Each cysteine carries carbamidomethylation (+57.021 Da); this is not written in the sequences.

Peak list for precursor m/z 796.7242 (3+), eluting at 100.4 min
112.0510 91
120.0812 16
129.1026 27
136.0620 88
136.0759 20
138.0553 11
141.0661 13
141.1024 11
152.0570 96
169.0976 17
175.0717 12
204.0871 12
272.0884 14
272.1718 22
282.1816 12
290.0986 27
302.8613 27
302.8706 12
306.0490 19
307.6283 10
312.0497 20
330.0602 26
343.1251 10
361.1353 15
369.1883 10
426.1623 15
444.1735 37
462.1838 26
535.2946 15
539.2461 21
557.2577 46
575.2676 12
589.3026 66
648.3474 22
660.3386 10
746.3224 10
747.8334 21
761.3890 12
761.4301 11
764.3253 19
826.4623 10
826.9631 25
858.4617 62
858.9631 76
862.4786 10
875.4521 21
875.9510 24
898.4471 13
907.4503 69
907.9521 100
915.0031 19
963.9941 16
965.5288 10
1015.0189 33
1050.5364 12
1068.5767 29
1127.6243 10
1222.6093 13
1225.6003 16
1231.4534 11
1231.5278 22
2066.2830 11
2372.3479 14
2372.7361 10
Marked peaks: 589.3026 -> y5; 660.3386 -> y6 +A; 761.3890 -> y7 +T; 1068.5767 -> y10 +PPL; 907.4503 -> y16 2+; 963.9941 -> y17 2+ +L; 175.0717 -> b2 +SS; 290.0986 -> b3 +D; 361.1353 -> b4 +A; 462.1838 -> b5 +T; 575.2676 -> b6 +L; 129.1026 -> y1-H2O; 858.4617 -> y16-H3PO4 2+; 875.4521 -> y16-CH4SO 2+; 898.4471 -> y16-H2O 2+; 915.0031 -> y17-H3PO4 2+; 965.5288 -> y18-H3PO4 2+; 272.0884 -> b3-H2O; 343.1251 -> b4-H2O; 444.1735 -> b5-H2O; 557.2577 -> b6-H2O; 1222.6093 -> b12-H3PO4; 369.1883 -> int(PDR); 746.3224 -> int(PDRPLS(ph)); 858.9631 -> y16-H3PO4 2+ isotope; 875.9510 -> y16-CH4SO 2+ isotope; 907.9521 -> y16 2+ isotope
Candidate sequences:
1) SSDATLPDRPLS(ph)PPLTAPPTM(ox)K, 90%
Mods: phosphorylation on S12 and oxidation on M21
Molecular formula: C100H167N26O37PS
Monoisotopic mass: 2387.1444 Da
Share of listed intensity explained: 49%
Backbone bonds with an ion: 9 of 21
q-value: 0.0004
Taxon: Homo sapiens
Precursor neutral mass: 2387.151 Da
Specificity: one end was not made by the enzyme
Order not fixed by the main ion series: P7-S12, P13-L15, P18-K22

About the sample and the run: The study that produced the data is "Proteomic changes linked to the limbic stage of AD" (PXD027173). The specimen is from Homo sapiens. Proteins were proteolysed with trypsin. The peptide ions were fragmented by HCD; the mass spectrometer was Q Exactive HF.